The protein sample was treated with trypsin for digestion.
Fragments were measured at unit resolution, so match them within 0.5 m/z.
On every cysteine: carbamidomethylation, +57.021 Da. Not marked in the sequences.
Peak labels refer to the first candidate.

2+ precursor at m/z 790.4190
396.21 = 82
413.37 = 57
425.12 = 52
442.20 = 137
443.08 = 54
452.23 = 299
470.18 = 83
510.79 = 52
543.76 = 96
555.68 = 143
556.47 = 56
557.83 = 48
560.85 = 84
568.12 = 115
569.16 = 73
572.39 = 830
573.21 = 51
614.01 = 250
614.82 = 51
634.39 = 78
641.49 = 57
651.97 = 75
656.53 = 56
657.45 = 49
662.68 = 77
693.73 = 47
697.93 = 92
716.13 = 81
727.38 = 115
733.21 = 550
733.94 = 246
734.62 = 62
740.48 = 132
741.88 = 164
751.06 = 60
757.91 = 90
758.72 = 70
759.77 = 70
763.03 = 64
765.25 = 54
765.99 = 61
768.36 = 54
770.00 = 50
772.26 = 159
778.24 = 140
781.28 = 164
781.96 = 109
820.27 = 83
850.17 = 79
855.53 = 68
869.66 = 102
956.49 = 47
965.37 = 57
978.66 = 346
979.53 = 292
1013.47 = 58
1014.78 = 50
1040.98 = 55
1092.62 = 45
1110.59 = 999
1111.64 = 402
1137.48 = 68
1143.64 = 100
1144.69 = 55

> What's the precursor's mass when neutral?
Taking the proton mass 1.00728 off the m/z and then multiplying by 2 gives 1578.823 Da.

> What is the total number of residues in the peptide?
A total of 20 residues.

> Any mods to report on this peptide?
No, none to report.

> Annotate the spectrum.
656.53,y7
727.38,y8 +A
855.53,y10 +GA
956.49,y11 +T
1013.47,y12 +G
1110.59,y13 +P
555.68,y13++
697.93,y17++
733.21,y18++ +A
470.18,b7
1137.48,b15
1092.62,y13-H2O
452.23,b7-H2O
442.20,a7
1111.64,y13 isotope

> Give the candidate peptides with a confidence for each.
GGAAGGVPGTGAAGRPGAAK 99%

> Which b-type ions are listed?
b7 and b15.

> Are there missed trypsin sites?
It has none.

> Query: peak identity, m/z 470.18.
m/z 470.18 = b7; the first 7 residues (GGAAGGV), charge 1+.

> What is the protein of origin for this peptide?
HECT-type E3 ubiquitin transferase (CHLRE_01g012450v5, A0A2K3E5J0), residues 4302 to 4321.